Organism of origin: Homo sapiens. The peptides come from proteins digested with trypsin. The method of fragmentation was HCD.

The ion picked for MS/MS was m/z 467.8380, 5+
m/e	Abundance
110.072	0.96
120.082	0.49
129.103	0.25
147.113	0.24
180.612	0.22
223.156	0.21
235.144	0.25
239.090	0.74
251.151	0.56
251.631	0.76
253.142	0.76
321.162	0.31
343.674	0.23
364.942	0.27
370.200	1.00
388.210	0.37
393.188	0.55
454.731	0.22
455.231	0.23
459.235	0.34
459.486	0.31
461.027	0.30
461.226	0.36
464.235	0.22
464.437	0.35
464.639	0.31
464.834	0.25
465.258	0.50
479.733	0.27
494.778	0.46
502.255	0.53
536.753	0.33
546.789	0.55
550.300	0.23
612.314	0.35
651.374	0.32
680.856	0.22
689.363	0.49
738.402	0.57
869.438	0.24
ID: HLHNPSSGQNFQHLSPNRHK, probability 0.99
Elemental formula: C100H151N37O29; Calculated mass: 2334.1478 Da; Source protein: Ankyrin repeat domain-containing protein 55 (ANKRD55, Q3KP44); Location: 537-556; Protein's organism: Homo sapiens; Neutral mass: 2334.154 Da; Stretches of unproven order: H1-L2, P5-S6, S7-Q9, F11-Q12, H13-L14, P16-H19
Ions assigned: 110.072 = immonium H, 120.082 = immonium F, 129.103 = y1-H2O+, 147.113 = y1+, 223.156 = a2+, 251.151 = b2+, 251.631 = b4++, 343.674 = b6++, 370.200 = b3-H2O+, 388.210 = b3+, 464.235 = precursor-H2O^5, 464.437 = precursor-NH3^5, 464.639 = precursor-NH3^5 M+1, 479.733 = b9++, 494.778 = y8++, 502.255 = b4+, 536.753 = b10++, 651.374 = y5+, 680.856 = y11-NH3++, 689.363 = y11++, 738.402 = y6+